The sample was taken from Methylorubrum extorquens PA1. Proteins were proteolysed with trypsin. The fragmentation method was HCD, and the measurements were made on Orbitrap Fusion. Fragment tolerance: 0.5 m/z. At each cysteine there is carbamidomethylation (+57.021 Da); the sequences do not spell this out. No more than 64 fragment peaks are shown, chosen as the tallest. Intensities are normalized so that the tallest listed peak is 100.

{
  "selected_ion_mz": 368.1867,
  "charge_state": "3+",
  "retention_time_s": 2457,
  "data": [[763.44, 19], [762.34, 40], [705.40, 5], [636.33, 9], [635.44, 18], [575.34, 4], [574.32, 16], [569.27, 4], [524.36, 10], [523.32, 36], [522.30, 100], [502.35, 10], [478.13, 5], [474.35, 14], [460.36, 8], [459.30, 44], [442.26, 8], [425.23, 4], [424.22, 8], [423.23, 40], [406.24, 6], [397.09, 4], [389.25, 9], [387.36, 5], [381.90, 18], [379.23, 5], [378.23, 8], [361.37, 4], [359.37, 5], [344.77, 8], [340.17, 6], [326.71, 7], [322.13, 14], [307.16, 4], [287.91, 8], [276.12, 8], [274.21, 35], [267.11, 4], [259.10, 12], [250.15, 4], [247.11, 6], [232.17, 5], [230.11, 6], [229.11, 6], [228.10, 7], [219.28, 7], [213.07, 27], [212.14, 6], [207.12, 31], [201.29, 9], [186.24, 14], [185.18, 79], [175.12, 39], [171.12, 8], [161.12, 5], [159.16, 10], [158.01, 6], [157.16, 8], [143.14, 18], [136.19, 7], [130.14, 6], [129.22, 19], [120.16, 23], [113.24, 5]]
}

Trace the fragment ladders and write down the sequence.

Charge 3+ and m/z 368.1867 put the neutral mass of the precursor at 1101.538 Da.

Start at 19.018 (water plus a proton) and follow the y series from the C-terminus:
y1 175.12: +156.10 = R
y2 322.13: +147.01 = F
y3 459.30: +137.17 = H
y4 574.32: +115.02 = D
y5 705.40: +131.08 = M
y6 762.34: +56.94 = G
Difference between MH+ and the last y ion: 340.21 = a gap, left open

Series: b; read from: N-terminus; start: a proton (1.007):
b2 171.12: +170.11 = maybe A + V, or G + L/I; order not shown
b3 228.10: +56.98 = G

Between the cleavages of b 228.10 and y 762.34, by the precursor mass: 113.11 = L/I

Combined: <gap 170.11>GLGMDHFR. These steps give only the mass of each gap. I and L are not distinguished.

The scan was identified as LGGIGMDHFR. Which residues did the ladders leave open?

LG weighs 170.106, for the gap of 170.11.
The peptide's calculated mass is 1101.539 Da.

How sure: 99%
Matched peaks: y1+ = 175.12, y2+ = 322.13, y3+ = 459.30, y4+ = 574.32, y4++ = 287.91, y5+ = 705.40, y6+ = 762.34, y6++ = 381.90, b2+ = 171.12, b3+ = 228.10, y1-H2O+ = 157.16, y3-NH3+ = 442.26, a2+ = 143.14, immonium F = 120.16, y3+ 13C = 460.36, y4+ 13C = 575.34, y6+ 13C = 763.44